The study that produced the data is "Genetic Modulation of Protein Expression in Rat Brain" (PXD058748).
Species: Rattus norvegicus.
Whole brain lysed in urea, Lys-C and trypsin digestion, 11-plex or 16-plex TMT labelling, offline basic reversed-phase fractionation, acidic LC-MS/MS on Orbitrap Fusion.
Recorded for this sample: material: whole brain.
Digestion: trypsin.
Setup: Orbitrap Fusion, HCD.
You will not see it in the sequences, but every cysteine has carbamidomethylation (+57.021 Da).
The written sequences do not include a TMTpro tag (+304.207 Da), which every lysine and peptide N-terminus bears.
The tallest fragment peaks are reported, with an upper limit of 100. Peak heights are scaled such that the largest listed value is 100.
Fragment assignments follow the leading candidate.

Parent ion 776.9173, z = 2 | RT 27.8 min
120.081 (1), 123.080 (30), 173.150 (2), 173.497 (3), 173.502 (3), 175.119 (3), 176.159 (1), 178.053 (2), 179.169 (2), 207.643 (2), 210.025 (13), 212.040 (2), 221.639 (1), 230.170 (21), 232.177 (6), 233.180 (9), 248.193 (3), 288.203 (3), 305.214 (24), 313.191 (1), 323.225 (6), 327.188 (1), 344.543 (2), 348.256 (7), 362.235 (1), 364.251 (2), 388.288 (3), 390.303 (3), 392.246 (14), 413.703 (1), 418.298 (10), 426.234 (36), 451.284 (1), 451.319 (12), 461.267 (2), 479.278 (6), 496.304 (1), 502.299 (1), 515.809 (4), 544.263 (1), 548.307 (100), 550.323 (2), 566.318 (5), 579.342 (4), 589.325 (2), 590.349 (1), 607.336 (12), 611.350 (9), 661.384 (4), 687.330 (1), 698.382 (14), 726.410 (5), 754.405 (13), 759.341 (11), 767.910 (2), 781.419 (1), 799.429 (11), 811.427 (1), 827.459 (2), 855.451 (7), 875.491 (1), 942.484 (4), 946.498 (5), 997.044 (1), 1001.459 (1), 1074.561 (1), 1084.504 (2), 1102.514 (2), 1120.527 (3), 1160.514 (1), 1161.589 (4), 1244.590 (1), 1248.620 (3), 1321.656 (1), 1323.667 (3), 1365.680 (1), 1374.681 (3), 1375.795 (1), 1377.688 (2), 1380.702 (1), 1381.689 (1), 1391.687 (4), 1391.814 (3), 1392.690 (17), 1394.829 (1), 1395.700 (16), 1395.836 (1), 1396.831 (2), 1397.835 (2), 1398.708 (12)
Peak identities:
y1 +K: 451.319
y2 +C: 611.350
y3 +S: 698.382
y4 +T: 799.429
y5 +F: 946.498
y6 +Q: 1074.561
y7 +S: 1161.589
b1 +S: 392.246
b2 +S: 479.278
b3 +Q: 607.336
b4 +F: 754.405
b5 +T: 855.451
b6 +S: 942.484
b7 +C: 1102.514
y4-H2O: 781.419
b2-H2O: 461.267
b3-H2O: 589.325
b7-H2O: 1084.504
a1: 364.251
a2: 451.284
a3: 579.342
a4: 726.410
a5: 827.459
precursor-H2O++: 767.910
imm F: 120.081
cleaved tag: 305.214
Matches:
1) SSQFTSCK (prob. 99%)
Modifications: only the fixed ones | Chemical formula: C54[13C]14H111N13[15N]4O21S | Monoisotopic mass: 1551.8212 Da | Backbone bonds with an ion: 7 of 7 | Precursor neutral mass: 1551.820 Da | Residues the ladder does not order: none